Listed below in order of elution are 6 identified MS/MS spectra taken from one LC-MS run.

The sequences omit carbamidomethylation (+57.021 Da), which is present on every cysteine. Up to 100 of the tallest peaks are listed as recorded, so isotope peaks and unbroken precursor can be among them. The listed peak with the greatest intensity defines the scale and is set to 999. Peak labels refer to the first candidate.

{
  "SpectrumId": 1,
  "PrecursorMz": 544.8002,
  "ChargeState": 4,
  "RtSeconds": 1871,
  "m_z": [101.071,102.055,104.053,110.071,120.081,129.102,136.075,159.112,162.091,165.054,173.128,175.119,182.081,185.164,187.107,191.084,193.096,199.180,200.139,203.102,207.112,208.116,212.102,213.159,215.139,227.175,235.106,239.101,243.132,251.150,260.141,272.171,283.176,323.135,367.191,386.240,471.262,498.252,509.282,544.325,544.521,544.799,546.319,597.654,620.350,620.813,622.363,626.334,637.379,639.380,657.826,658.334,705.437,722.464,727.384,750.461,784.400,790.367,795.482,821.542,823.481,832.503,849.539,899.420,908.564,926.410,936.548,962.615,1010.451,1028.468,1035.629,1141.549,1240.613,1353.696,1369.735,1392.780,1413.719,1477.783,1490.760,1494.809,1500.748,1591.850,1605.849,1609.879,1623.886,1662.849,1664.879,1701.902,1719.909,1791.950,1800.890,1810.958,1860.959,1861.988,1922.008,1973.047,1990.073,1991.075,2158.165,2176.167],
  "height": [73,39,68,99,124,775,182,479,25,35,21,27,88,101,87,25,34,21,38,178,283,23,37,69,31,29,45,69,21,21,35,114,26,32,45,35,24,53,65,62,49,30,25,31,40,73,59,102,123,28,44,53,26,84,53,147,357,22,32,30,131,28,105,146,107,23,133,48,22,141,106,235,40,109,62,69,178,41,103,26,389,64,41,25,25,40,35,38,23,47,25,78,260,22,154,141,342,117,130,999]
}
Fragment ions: imm. E at 102.055; imm. M at 104.053; imm. H at 110.071; imm. Y at 136.075; a2 at 159.112; y1 at 182.081; b2 at 187.107; y2 at 239.101; y6+++ at 243.132; y3 at 367.191; b4 at 386.240; parent++++ at 544.799; y16+++ at 597.654; y11++ at 620.813; y5 at 626.334; b12++ at 639.380; y6 at 727.384; y7 at 784.400; a8 at 795.482; b8 at 823.481; y8 at 899.420; a9 at 908.564; b9 at 936.548; y9-H2O at 1010.451; y9 at 1028.468; b10 at 1035.629; y10 at 1141.549; y11 at 1240.613; y12 at 1353.696; b13 at 1392.780; y13 at 1490.760; y15 at 1662.849; b17-H2O at 1791.950; y17 at 1861.988; y18-NH3 at 1973.047; y18 at 1990.073; y18 isotope at 1991.075; parent at 2176.167
Candidate peptides: {"SVKAKTAHIVLEDGTKMKGY": "99%"}
Formula: C96H162N26O29S
From protein: Carbamoyl-phosphate synthase [ammonia], mitochondrial (Cps1, Q8C196)
Residues: 40-59
Taxon: Mus musculus

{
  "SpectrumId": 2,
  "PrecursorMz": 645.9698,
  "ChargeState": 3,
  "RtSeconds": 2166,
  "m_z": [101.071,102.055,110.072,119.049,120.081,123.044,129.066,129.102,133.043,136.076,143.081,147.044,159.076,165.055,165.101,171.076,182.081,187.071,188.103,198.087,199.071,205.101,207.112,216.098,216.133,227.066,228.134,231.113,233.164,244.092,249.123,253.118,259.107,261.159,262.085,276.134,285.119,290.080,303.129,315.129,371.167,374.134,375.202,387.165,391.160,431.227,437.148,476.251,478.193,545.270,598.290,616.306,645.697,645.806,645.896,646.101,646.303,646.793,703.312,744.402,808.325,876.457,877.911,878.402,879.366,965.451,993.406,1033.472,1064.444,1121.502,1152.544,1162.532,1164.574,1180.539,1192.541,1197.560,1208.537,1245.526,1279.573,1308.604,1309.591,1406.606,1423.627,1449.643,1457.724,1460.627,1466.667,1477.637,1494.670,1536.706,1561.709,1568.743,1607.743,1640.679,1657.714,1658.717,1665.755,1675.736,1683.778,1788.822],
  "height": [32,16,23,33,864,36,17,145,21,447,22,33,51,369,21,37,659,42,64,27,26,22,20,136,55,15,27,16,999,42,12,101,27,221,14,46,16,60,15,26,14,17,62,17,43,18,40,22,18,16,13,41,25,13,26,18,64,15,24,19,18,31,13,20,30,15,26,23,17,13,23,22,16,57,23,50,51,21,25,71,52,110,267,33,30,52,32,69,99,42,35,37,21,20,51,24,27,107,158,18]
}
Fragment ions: imm. Q at 101.071; imm. E at 102.055; imm. F at 120.081; imm. C(cam) at 133.043; imm. Y at 136.076; DA-CO internal at 159.076; y1 at 182.081; DA internal at 187.071; NT-CO internal at 188.103; NT-H2O internal at 198.087; NT internal at 216.098; SK internal at 216.133; IN internal at 228.134; a2 at 233.164; QD internal at 244.092; y2 at 253.118; b2 at 261.159; CE-CO internal at 262.085; FQ internal at 276.134; NTS-H2O internal at 285.119; CE internal at 290.080; NTS internal at 303.129; QDA internal at 315.129; b3 at 375.202; FQD internal at 391.160; NTSK internal at 431.227; CEF internal at 437.148; b4 at 476.251; y4-H2O at 478.193; b5-H2O at 545.270; b8 at 876.457; b15++ at 877.911; b10 at 1164.574; y10 at 1245.526; b13 at 1568.743; y14-H2O at 1657.714; y14-H2O isotope at 1658.717; b14-H2O at 1665.755; y14 at 1675.736; b14 at 1683.778; y15 at 1788.822
Candidate peptides: {"FINTSKGQKCEFQDAY": "99%"}
Formula: C85H126N22O28S
From protein: 60 kDa heat shock protein, mitochondrial (Hspd1, P63038)
Residues: 228-243
Taxon: Mus musculus

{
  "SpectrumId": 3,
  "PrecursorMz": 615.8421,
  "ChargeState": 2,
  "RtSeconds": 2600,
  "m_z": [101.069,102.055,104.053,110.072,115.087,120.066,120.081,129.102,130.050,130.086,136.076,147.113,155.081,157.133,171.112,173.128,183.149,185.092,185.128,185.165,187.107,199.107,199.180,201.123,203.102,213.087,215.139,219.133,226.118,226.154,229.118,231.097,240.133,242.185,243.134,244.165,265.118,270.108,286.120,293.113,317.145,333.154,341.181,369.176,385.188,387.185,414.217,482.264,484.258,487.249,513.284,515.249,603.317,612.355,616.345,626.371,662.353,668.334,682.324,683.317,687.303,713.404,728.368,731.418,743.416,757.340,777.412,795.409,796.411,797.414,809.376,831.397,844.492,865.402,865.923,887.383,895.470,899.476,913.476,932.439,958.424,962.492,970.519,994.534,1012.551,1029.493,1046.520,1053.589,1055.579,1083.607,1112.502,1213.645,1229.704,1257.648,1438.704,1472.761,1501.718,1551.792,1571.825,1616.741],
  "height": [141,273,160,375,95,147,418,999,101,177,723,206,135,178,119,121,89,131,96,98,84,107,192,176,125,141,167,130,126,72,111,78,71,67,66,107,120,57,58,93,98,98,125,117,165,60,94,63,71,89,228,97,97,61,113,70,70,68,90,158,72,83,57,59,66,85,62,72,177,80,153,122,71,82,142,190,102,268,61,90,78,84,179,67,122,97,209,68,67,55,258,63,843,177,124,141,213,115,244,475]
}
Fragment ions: a1 at 102.055; imm. M at 104.053; y1 at 120.066; y2-H2O at 201.123; a2 at 203.102; b2-H2O at 213.087; y2 at 219.133; b2 at 231.097; b3-H2O at 270.108; b4-H2O at 369.176; b4 at 387.185; b5-H2O at 482.264; y6 at 603.317; y7-H2O at 713.404; y7 at 731.418; y8 at 844.492; b9-H2O at 895.470; b9 at 913.476; b10-H2O at 994.534; b10 at 1012.551; y11-H2O at 1083.607
Candidate peptides: {"ETGVLKPGMVVT": "99%"}
Formula: C54H95N13O17S
From protein: Elongation factor 1-alpha 1 (Eef1a1, P10126)
Residues: 268-279
Taxon: Mus musculus

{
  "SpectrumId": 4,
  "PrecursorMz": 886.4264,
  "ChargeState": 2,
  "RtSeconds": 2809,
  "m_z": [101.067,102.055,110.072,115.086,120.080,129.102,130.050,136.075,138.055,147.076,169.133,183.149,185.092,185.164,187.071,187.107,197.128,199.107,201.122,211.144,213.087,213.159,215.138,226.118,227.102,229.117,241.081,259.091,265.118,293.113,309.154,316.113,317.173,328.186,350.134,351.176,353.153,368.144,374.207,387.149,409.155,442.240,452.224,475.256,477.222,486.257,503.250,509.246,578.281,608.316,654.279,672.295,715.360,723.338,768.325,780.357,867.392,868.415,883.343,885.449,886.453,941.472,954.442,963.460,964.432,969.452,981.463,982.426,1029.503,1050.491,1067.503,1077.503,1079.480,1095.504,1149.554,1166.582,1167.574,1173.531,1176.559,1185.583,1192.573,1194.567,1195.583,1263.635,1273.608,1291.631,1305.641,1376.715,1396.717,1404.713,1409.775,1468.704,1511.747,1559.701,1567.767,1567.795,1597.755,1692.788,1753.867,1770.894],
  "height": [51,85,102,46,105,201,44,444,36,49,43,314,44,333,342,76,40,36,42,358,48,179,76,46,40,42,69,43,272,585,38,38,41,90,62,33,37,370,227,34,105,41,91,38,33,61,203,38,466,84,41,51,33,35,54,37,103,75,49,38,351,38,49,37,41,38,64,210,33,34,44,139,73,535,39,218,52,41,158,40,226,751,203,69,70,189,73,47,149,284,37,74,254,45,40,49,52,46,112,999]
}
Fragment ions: imm. E at 102.055; imm. H at 110.072; imm. Y at 136.075; a2 at 185.164; y2-H2O at 187.071; b2 at 213.159; b3 at 328.186; y3-H2O at 350.134; HNV internal at 351.176; THN internal at 353.153; y3 at 368.144; PIY internal at 374.207; VTHN internal at 452.224; PIYE internal at 503.250; y5 at 578.281; y15++ at 780.357; b10-H2O at 963.460; b10 at 981.463; y9 at 1029.503; a11 at 1067.503; b11-H2O at 1077.503; b11 at 1095.504; a12 at 1166.582; b12-H2O at 1176.559; y11 at 1185.583; b12 at 1194.567; a13 at 1263.635; b13-H2O at 1273.608; b13 at 1291.631; a14 at 1376.715; b14 at 1404.713; y15 at 1559.701; b15 at 1567.767
Candidate peptides: {"VLDSGDGVTHNVPIYEG": "99%"}
Formula: C77H118N20O28

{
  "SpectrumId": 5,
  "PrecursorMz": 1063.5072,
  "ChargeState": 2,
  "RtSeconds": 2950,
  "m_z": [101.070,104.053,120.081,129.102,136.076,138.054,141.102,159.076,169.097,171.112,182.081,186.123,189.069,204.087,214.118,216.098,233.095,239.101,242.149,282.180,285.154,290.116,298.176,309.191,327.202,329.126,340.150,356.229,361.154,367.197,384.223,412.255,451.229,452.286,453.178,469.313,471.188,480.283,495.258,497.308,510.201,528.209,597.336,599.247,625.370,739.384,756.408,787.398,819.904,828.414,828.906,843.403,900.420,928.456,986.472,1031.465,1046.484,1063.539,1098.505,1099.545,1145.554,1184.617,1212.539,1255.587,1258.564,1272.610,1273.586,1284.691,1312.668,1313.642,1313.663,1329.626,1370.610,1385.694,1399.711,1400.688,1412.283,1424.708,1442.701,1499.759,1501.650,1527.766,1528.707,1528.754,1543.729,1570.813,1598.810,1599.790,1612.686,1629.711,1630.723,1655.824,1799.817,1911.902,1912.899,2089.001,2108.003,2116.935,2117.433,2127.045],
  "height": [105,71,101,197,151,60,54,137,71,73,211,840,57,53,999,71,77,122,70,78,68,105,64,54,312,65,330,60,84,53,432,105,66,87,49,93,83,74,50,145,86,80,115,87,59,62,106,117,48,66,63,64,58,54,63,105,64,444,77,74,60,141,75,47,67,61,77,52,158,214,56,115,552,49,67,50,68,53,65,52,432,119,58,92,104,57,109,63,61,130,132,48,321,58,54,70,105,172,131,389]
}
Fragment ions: imm. Q at 101.070; imm. M at 104.053; imm. Y at 136.076; GT internal at 159.076; IG internal at 171.112; y1 at 182.081; a2 at 186.123; MG internal at 189.069; b2 at 214.118; TN internal at 216.098; MT internal at 233.095; y2 at 239.101; LQ internal at 242.149; MGT internal at 290.116; b3-H2O at 309.191; b3 at 327.202; y3 at 340.150; a4 at 356.229; AGMT internal at 361.154; b4-NH3 at 367.197; b4 at 384.223; IGLQ internal at 412.255; y4-H2O at 453.178; a5 at 469.313; y4 at 471.188; b5-NH3 at 480.283; b5 at 497.308; y5-H2O at 510.201; y5 at 528.209; y6 at 599.247; b6 at 625.370; b7-NH3 at 739.384; b7 at 756.408; b17-NH3++ at 819.904; b17++ at 828.414; y18++ at 900.420; y11 at 1098.505; b11 at 1184.617; y12 at 1212.539; b13 at 1312.668; b13 isotope at 1313.663; y14 at 1370.610; b14 at 1399.711; y15 at 1501.650; b15 at 1527.766; a16 at 1570.813; b16 at 1598.810; y16-NH3 at 1612.686; y16 at 1629.711; y16 isotope at 1630.723; b17 at 1655.824; y18 at 1799.817
Candidate peptides: {"NVIGLQMGTNRGASQAGMTGY": "99%"}
Formula: C87H144N28O30S2
From protein: Transgelin-2 (Tagln2, Q9WVA4)
Residues: 172-192
Taxon: Mus musculus

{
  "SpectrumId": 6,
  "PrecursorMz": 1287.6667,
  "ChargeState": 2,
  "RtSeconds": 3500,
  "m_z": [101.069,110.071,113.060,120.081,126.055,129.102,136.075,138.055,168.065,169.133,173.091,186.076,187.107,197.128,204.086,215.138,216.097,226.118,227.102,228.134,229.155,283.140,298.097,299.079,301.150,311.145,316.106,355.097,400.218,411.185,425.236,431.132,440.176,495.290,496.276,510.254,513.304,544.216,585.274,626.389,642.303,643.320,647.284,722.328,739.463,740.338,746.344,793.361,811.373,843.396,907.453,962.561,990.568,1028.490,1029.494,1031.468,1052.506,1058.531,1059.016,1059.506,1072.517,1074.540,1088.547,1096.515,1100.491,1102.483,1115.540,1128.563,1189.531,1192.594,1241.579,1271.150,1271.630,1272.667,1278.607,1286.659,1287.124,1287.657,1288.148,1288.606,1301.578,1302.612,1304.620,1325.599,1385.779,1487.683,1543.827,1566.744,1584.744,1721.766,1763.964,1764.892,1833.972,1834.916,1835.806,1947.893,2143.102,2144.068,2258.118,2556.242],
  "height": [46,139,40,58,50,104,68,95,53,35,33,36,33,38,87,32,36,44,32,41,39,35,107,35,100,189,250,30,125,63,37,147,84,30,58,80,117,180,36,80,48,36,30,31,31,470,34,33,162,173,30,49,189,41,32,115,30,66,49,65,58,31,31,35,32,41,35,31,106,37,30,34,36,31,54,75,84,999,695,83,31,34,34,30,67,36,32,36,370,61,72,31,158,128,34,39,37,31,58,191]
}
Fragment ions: imm. H at 110.071; imm. Y at 136.075; PV-CO internal at 169.133; b2 at 173.091; PV internal at 197.128; SAG internal at 216.097; QV internal at 228.134; b3-H2O at 283.140; y2-H2O at 298.097; b3 at 301.150; y2 at 316.106; b4 at 400.218; PVLD internal at 425.236; y3 at 431.132; b5-H2O at 495.290; b5-NH3 at 496.276; b5 at 513.304; y4 at 544.216; b6 at 626.389; y6-H2O at 722.328; b7 at 739.463; y6 at 740.338; y7-H2O at 793.361; y7 at 811.373; b9 at 990.568; y9 at 1031.468; y10 at 1102.483; y11 at 1189.531; parent++ at 1287.657; parent++ isotope at 1288.148; y12 at 1302.612; b13 at 1385.779; y14 at 1487.683; y15-H2O at 1566.744; y15 at 1584.744
Candidate peptides: {"TAQVIILNHPGQISAGYAPVLDCH": "99%"}
Formula: C114H180N32O34S
From protein: Elongation factor 1-alpha 1 (Eef1a1, P10126)
Residues: 341-364
Taxon: Mus musculus

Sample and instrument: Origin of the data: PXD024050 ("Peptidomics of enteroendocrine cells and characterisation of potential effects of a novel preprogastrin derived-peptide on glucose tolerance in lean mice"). Biological source: Mus musculus. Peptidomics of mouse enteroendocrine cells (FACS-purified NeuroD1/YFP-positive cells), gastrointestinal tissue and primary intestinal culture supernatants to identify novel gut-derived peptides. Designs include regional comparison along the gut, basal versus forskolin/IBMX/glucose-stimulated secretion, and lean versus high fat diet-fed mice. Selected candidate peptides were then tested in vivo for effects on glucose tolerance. The workflow contained no protease digestion step. The instrument used was Q Exactive.